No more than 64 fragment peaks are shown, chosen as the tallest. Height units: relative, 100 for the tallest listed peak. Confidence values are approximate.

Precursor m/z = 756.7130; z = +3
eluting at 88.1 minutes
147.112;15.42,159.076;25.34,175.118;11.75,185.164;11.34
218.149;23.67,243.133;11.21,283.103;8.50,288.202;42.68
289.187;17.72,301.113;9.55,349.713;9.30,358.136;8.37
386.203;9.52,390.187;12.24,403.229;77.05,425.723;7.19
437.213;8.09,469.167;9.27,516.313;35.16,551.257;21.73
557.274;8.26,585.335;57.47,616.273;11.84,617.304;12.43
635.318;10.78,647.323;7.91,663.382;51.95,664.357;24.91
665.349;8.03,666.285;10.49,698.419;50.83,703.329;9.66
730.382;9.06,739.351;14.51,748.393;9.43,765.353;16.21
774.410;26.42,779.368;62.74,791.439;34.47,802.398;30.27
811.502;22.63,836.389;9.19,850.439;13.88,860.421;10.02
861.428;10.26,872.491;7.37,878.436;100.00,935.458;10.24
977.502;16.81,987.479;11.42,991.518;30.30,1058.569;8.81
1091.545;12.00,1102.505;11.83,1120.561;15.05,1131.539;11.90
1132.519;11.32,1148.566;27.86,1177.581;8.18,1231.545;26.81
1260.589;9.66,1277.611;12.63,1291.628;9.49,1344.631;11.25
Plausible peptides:
- LGEHNIDVLEGNE[Carbamidomethyl]QFINAAK (strong)
Mass error: -0.5 ppm | Backbone bonds with an ion: 15 of 19 | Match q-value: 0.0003 | Taxon: Sus scrofa | Observed mass: 2267.117 Da
Marked peaks:
147.11 y1
218.15 y2
243.13 internal-LE
283.10 internal-NE[Carbamidomethyl]-H2O
289.19 y3
301.11 internal-NE[Carbamidomethyl]
358.14 internal-GNE[Carbamidomethyl]
386.20 y4-NH3
390.19 b7^2
403.23 y4
437.21 b4
516.31 y5
551.26 b5
663.38 y6
739.35 b13^2
774.41 y7-NH3
779.37 b7
791.44 y7
850.44 y15-H2O^2
860.42 b8-H2O
861.43 b8-H2O M+1
878.44 b8
977.50 y8
991.52 b9
1091.55 y9
1120.56 b10
1131.54 y10-NH3
1148.57 y10
1177.58 b11
1260.59 y11-NH3
1277.61 y11
1291.63 b12

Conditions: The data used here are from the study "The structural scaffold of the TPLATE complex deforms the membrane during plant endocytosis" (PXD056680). The sample was prepared from Arabidopsis thaliana. The study determines the structure and flexibility of the plant TPLATE endocytic complex by integrative structural approaches including crosslinking mass spectrometry. Digestion: trypsin.